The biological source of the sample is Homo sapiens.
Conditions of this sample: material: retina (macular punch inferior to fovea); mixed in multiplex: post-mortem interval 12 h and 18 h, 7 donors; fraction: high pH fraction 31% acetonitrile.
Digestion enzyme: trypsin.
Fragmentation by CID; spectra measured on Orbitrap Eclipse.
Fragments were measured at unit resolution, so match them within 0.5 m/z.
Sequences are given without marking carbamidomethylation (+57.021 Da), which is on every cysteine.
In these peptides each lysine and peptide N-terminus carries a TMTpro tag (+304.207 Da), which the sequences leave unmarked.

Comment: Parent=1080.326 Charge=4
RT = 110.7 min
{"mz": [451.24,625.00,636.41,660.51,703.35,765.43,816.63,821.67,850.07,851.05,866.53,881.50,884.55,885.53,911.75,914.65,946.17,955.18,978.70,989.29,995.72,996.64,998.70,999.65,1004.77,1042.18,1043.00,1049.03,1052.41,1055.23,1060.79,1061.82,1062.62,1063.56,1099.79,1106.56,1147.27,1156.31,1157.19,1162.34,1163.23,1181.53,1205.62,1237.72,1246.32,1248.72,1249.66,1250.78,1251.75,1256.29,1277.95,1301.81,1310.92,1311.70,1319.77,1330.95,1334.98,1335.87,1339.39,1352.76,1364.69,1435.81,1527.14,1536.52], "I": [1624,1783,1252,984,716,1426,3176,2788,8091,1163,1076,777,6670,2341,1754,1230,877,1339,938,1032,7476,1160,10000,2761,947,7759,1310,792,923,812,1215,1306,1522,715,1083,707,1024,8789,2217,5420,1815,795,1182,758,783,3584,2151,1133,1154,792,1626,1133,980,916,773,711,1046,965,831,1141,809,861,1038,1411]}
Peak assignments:
| m/z | ion |
|---|---|
| 451.24 | y1 +K |
| 636.41 | y3 +GQ |
| 765.43 | y4 +E |
| 1248.72 | y9 |
| 625.00 | y9^2+ |
| 1319.77 | y10 +A |
| 660.51 | y10^2+ |
| 821.67 | y14^2+ |
| 850.07 | y15^2+ +G |
| 914.65 | y16^2+ +E |
| 998.70 | y18^2+ +PA |
| 1042.18 | y19^2+ +S |
| 1099.79 | y20^2+ +D |
| 1156.31 | y21^2+ +L |
| 1205.62 | y22^2+ +V |
| 1277.95 | y24^2+ +GS |
| 1334.98 | y25^2+ +N(+0.98) |
| 884.55 | b5 |
| 1251.75 | b9 |
| 1364.69 | b10 +L |
| 1435.81 | b11 +A |
| 1162.34 | b20^2+ |
| 1246.32 | b22^2+ +PA |
| 1310.92 | b23^2+ +E |
| 1339.39 | b24^2+ +G |
| 1062.62 | y7-H2O |
| 1147.27 | y21-H2O^2+ |
| 866.53 | b5-H2O |
| 1301.81 | b23-H2O^2+ or y10-H2O |
| 885.53 | b5 M+1 |
| 1249.66 | y9 M+1 |
ID: FFVSVPGNVLATLN(+0.98)GSVLDSPAEGPGPAAPASEVEGQK 90%
Modifications: deamidation on N14
Formula: C181[13C]14H307N43[15N]4O62
Explained intensity: 64%
Bonds covered: 19 of 37
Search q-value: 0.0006
Order not shown by the fragments: F1-V5, P6-V9, T12-L13, G15-S16, P21-A22, P25-A28, P30-V34, G36-Q37